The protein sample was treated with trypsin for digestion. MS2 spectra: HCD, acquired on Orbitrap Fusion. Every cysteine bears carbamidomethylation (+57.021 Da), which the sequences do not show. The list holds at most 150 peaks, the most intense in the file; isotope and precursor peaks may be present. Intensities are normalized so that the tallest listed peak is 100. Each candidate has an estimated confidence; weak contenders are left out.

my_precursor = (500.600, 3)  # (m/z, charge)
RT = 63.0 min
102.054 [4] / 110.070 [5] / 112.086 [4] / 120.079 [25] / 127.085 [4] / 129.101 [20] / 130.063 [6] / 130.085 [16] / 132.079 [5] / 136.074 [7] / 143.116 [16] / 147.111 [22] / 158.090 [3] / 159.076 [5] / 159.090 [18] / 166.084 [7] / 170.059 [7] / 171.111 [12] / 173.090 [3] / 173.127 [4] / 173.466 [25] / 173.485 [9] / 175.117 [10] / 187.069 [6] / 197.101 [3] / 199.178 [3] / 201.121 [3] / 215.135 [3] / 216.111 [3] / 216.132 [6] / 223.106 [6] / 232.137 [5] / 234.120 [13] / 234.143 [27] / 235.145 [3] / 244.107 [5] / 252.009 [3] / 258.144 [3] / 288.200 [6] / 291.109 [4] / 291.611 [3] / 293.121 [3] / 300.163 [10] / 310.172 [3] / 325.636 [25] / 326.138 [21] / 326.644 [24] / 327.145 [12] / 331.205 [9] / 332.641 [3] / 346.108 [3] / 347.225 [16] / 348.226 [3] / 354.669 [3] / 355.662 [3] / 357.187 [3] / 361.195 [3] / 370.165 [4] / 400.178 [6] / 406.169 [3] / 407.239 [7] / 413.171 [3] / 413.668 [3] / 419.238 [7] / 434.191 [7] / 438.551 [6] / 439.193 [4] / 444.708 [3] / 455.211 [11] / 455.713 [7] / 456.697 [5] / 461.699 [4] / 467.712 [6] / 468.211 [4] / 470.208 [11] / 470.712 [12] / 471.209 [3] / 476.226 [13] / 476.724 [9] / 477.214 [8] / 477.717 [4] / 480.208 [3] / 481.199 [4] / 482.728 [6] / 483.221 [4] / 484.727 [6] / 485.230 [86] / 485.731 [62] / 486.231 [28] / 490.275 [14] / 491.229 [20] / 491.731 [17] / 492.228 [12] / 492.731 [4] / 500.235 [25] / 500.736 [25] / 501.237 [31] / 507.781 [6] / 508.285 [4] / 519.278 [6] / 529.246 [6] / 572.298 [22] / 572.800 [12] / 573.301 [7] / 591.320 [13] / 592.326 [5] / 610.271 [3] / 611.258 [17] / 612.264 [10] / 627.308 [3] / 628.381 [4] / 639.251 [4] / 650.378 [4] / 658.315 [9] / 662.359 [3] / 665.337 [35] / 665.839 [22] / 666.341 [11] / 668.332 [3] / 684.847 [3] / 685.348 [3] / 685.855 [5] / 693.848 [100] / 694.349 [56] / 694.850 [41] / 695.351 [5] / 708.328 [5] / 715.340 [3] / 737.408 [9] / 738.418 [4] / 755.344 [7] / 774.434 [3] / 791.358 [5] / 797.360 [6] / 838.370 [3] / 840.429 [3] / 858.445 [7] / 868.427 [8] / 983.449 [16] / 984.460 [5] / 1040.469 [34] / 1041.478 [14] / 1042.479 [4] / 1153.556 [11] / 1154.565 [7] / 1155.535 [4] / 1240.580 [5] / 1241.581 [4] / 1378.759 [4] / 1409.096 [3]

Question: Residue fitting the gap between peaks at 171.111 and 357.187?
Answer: Observed difference: 186.076. Matching residue: tryptophan (W). Residue mass: 186.079.

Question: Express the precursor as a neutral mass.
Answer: 1498.778 Da, calculated as (m/z − 1.00728) × 3.

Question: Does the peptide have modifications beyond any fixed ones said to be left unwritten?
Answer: No, none.

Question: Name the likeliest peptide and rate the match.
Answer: {"LGWERPELGDLSK": "almost certain"}

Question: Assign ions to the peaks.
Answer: 147.111 is y1, 234.143 is y2, 347.225 is y3, 519.278 is y5, 858.445 is y8, 507.781 is y9(2+), 572.298 is y10(2+), 665.337 is y11(2+), 693.848 is y12(2+), 171.111 is b2, 357.187 is b3, 868.427 is b7, 1153.556 is b10, 129.101 is y1-H2O, 130.085 is y1-NH3, 216.132 is y2-H2O, 840.429 is y8-H2O, 684.847 is y12-H2O(2+), 361.195 is b6-H2O(2+), 668.332 is b12-H2O(2+), 143.116 is a2, 529.246 is int. GWER, 102.054 is immonium E, 112.086 is immonium R-NH3, 159.090 is immonium W, 235.145 is y2 13C, 348.226 is y3 13C, 508.285 is y9(2+) 13C, 572.800 is y10(2+) 13C, 573.301 is y10(2+) 13C2, 665.839 is y11(2+) 13C, 666.341 is y11(2+) 13C2, 685.348 is y12-H2O(2+) 13C, 685.855 is y12-H2O(2+) 13C2, 694.349 is y12(2+) 13C, 694.850 is y12(2+) 13C2, 695.351 is y12(2+) 13C3, 1154.565 is b10 13C